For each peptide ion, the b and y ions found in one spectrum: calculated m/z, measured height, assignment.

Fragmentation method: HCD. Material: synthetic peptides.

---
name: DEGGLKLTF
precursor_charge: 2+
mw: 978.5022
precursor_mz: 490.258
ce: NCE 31
peaks:
- [166.086, 999, "y1"]
- [245.077, 862, "b2"]
- [267.134, 352, "y2"]
- [302.098, 79, "b3"]
- [359.120, 209, "b4"]
- [472.204, 139, "b5"]
- [508.313, 309, "y4"]
- [600.299, 49, "b6"]
- [621.397, 61, "y5"]
- [678.419, 47, "y6"]
- [713.383, 260, "b7"]
- [735.440, 699, "y7"]
- [814.430, 157, "b8"]

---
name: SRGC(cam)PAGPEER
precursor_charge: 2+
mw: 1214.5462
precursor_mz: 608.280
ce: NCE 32
peaks:
- [175.119, 999, "y1"]
- [244.140, 251, "b2"]
- [304.162, 597, "y2"]
- [587.278, 254, "y5"]
- [686.304, 320, "b7"]
- [755.368, 559, "y7"]
- [912.399, 288, "b9"]
- [972.420, 632, "y9"]
- [1041.442, 454, "b10"]

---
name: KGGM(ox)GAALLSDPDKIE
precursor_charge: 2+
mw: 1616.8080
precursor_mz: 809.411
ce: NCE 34
peaks:
- [148.060, 237, "y1"]
- [186.124, 46, "b2"]
- [261.145, 265, "y2"]
- [351.684, 32, "b8++"]
- [389.239, 393, "y3"]
- [408.226, 50, "b9++"]
- [447.202, 51, "b5"]
- [504.266, 75, "y4"]
- [509.255, 29, "b11++"]
- [518.239, 179, "b6"]
- [589.276, 252, "b7"]
- [601.319, 773, "y5"]
- [679.343, 37, "b14++"]
- [702.360, 479, "b8"]
- [716.346, 68, "y6"]
- [735.885, 317, "b15++"]
- [745.364, 200, "y15++"]
- [803.378, 114, "y7"]
- [815.444, 362, "b9"]
- [902.476, 139, "b10"]
- [916.462, 70, "y8"]
- [1017.503, 999, "b11"]
- [1029.546, 46, "y9"]
- [1100.583, 55, "y10"]
- [1228.642, 33, "y12"]
- [1229.583, 264, "b13"]

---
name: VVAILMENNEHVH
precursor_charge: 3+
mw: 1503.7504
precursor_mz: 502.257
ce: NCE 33
peaks:
- [156.077, 999, "y1"]
- [199.144, 827, "b2"]
- [255.145, 129, "y2"]
- [270.181, 333, "b3"]
- [375.170, 47, "y6++"]
- [383.265, 53, "b4"]
- [392.204, 201, "y3"]
- [439.691, 110, "y7++"]
- [505.211, 321, "y8++"]
- [521.247, 72, "y4"]
- [561.753, 297, "y9++"]
- [635.290, 88, "y5"]
- [653.814, 41, "y11++"]
- [749.333, 304, "y6"]
- [878.375, 474, "y7"]
- [1009.416, 469, "y8"]
- [1122.500, 252, "y9"]

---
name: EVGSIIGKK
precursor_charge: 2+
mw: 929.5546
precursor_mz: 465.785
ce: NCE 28
peaks:
- [147.113, 102, "y1"]
- [229.118, 129, "b2"]
- [275.208, 46, "y2"]
- [279.702, 18, "y5++"]
- [323.218, 41, "y6++"]
- [332.229, 324, "y3"]
- [351.729, 209, "y7++"]
- [373.172, 15, "b4"]
- [401.263, 107, "y8++"]
- [445.313, 346, "y4"]
- [486.256, 11, "b5"]
- [558.397, 174, "y5"]
- [645.429, 84, "y6"]
- [702.451, 999, "y7"]
- [784.456, 28, "b8"]
- [801.519, 48, "y8"]